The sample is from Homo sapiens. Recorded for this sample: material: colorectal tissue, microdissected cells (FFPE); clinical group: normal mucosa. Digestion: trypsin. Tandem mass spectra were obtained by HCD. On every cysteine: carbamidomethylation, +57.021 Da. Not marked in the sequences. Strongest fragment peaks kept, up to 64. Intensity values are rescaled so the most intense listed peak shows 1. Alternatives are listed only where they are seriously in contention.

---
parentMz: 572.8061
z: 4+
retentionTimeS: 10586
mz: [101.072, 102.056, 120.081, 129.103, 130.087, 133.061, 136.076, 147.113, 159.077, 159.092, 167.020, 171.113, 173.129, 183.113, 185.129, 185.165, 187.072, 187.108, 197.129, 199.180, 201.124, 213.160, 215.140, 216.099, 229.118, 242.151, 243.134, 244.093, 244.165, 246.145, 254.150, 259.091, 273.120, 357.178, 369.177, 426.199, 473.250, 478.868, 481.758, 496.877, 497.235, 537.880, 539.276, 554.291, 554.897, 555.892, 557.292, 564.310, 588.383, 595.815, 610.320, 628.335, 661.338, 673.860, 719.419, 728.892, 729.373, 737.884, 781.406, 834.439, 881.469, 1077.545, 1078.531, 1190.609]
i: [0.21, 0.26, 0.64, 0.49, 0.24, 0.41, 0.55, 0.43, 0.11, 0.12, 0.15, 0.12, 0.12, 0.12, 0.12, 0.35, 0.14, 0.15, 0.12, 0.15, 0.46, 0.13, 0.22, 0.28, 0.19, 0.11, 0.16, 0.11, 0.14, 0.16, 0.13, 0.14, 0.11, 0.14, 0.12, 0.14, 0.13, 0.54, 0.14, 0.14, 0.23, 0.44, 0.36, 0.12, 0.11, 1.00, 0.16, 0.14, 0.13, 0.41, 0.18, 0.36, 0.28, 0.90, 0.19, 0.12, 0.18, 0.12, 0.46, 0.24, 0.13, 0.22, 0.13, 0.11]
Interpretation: LSLQDAVSQGVIDQDMATRLK, 99%
Modifications: none | Matched intensity: 44% | Protein match: Desmoplakin (DSP, P15924) | Precursor neutral mass: 2287.195 Da | Residues the ladder does not order: L1-S2, L3-D5, G10-V11, A17-L20
Peaks accounted for:
mz,ion
147.11,y(1)
588.38,y(5)
719.42,y(6)
834.44,y(7)
481.76,y(8)^2+
1077.55,y(9)
539.28,y(9)^2+
1190.61,y(10)
595.82,y(10)^2+
673.86,y(12)^2+
737.88,y(13)^2+
781.41,y(14)^2+
554.29,y(15)^3+
201.12,b(2)
557.29,b(5)
628.34,b(6)
129.10,y(1)-H2O
130.09,y(1)-NH3
473.25,y(8)-NH3^2+
728.89,y(13)-H2O^2+
729.37,y(13)-NH3^2+
183.11,b(2)-H2O
610.32,b(6)-H2O
173.13,a(2)
273.12,internal SQG
357.18,internal LQD
101.07,Imm-Q